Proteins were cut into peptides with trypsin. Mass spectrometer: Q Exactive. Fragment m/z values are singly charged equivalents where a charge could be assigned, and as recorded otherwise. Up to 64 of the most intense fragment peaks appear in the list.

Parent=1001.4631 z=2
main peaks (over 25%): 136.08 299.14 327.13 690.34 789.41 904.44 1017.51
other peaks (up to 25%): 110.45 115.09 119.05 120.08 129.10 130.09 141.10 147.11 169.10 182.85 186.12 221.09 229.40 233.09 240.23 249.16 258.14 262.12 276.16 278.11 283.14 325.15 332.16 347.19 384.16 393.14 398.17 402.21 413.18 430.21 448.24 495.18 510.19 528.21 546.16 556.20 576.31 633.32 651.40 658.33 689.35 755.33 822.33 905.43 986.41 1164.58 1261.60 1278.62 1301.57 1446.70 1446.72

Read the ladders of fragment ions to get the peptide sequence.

Charge 2+ and m/z 1001.4631 put the neutral mass of the precursor at 2000.912 Da.

For the y series, read from the C-terminus and start from water plus a proton (19.018):
y1 147.11: +128.09 = K
y2 276.16: +129.05 = E
y3 347.19: +71.03 = A
y4 448.24: +101.05 = T
y 576.31: +128.07 = a gap that may be Q, or A + G (this step gives no order)
y 633.32: +57.01 = G
y 690.34: +57.02 = G
y 789.41: +99.07 = V
y 904.44: +115.03 = D
y 1017.51: +113.07 = L/I
y 1164.58: +147.07 = F
y 1278.62: +114.04 = N
y 1446.72: +168.10 = a gap that may be A + P (this step gives no order)
The whole peptide (MH+) lies 555.20 above the last y ion, matching a gap that this step does not resolve

b series read N-terminus first; origin at a proton (1.007):
b2 327.13: +326.12 = possibly Y + Y
b3 384.16: +57.03 = G
b5 556.20: +172.04 = a gap that may be D + G (this step gives no order)

That gives {326.12}G{172.04}{168.10}NFLDVGG{128.07}TAEK; these steps do not settle the rest. L = Leu or Ile.

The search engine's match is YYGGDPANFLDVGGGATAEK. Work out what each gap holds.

The gap of 326.12 is YY, calculated 326.127.
The gap of 172.04 is GD, calculated 172.048.
The gap of 168.10 is PA, calculated 168.090.
The gap of 128.07 is GA, calculated 128.059.
The whole peptide comes to 2000.912 Da, against 2000.912 measured.

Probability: 0.99
Peak annotations: 299.14 [a2] | 136.08 [Imm-Y] | 690.34 [y8] | 1017.51 [y11] | 327.13 [b2] | 789.41 [y9] | 904.44 [y10] | 283.14 [internal-PAN] | 1164.58 [y12] | 393.14 [internal-YGGD] | 129.10 [y1-H2O] | 169.10 [internal-PA] | 147.11 [y1] | 1278.62 [y13] | 556.20 [b5] | 130.09 [y1-NH3] | 430.21 [internal-PANF] | 1446.72 [y15] | 448.24 [y4] | 141.10 [internal-PA-CO] | 633.32 [y7] | 258.14 [y2-H2O] | 347.19 [y3] | 278.11 [internal-YGG] | 398.17 [internal-DPAN] | 120.08 [Imm-F] | 384.16 [b3] | 276.16 [y2] | 262.12 [internal-NF] | 221.09 [internal-YG] | 576.31 [y6] | 1261.60 [y13-NH3]